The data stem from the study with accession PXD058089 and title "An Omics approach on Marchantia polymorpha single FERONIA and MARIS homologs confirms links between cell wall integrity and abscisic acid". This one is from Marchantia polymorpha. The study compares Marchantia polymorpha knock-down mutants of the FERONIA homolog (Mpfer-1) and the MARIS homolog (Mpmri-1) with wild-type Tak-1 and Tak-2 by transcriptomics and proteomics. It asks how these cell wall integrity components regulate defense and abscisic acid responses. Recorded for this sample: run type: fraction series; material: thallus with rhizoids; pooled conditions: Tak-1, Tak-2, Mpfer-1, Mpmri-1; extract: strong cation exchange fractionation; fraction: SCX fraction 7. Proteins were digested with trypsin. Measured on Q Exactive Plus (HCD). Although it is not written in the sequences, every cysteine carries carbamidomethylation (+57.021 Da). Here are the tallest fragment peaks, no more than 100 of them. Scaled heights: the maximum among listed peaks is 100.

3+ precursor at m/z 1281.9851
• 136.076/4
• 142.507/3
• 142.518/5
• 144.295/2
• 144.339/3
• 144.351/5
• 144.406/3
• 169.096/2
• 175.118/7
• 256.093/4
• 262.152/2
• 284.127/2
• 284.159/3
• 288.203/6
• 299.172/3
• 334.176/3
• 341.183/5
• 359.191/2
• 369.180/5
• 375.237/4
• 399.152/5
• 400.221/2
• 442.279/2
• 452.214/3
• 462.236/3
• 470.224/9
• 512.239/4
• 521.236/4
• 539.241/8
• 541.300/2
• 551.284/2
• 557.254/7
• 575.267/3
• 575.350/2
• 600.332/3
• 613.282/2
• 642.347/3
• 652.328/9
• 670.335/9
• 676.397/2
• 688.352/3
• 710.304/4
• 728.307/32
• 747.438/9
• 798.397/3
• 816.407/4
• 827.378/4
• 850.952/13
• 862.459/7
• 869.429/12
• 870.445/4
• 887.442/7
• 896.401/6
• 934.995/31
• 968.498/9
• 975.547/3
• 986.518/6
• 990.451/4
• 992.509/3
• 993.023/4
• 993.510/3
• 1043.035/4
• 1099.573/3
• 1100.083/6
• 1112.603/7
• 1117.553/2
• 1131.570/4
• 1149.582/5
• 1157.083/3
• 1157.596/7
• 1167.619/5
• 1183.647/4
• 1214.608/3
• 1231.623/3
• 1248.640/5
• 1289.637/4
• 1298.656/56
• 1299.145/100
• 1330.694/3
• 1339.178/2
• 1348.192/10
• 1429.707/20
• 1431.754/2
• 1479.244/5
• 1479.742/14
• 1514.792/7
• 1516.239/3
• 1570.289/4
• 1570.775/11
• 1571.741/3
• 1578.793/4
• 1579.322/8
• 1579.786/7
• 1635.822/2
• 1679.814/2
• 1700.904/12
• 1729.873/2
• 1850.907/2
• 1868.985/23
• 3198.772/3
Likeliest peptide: EGSITSIQAVYVPADDLTDPAPATTFAHLDATTVLSR
Confidence in the match: 0.99
Formula: C169H267N43O59
Error: +3.1 ppm
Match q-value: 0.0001
Source protein: ATP synthase subunit beta, chloroplastic (atpB, P06284)
Measured neutral mass: 3842.933 Da
Order not fixed by the main ion series: E1-S6, P13-A14, P20-A21, P22-T24, T33-V34
Assignments: 175.12 y1 | 262.15 y2 | 375.24 y3 | 575.35 y5 | 676.40 y6 | 747.44 y7 | 862.46 y8 | 975.55 y9 | 1112.60 y10 | 1183.65 y11 | 1330.69 y12 | 1431.75 y13 | 1700.90 y16 | 850.95 y16++ | 1868.99 y18 | 935.00 y18++ | 992.51 y19++ | 1043.04 y20++ | 1099.57 y21++ | 1157.08 y22++ | 1214.61 y23++ | 1298.66 y25++ | 1348.19 y26++ | 1429.71 y27++ | 1479.24 y28++ | 1514.79 y29++ | 1578.79 y30++ | 575.27 b6 | 688.35 b7 | 816.41 b8 | 887.44 b9 | 986.52 b10 | 1149.58 b11 | 1248.64 b12 | 1289.64 y25-H2O++ | 1339.18 y26-H2O++ | 1570.29 y30-NH3++ | 256.09 b3-H2O | 369.18 b4-H2O | 470.22 b5-H2O | 557.25 b6-H2O | 670.34 b7-H2O | 798.40 b8-H2O | 869.43 b9-H2O | 968.50 b10-H2O | 1131.57 b11-H2O | 1231.62 b12-NH3 | 169.10 internal PA | 284.13 internal PAD | 299.17 internal QAV | 334.18 internal AVY | 341.18 internal APAT | 359.19 internal GSIT | 399.15 internal PADD | 400.22 internal SIQA | 462.24 internal QAVY | 613.28 internal PADDLT | 136.08 imm Y | 1100.08 y21++ iso1 | 1479.74 y28++ iso1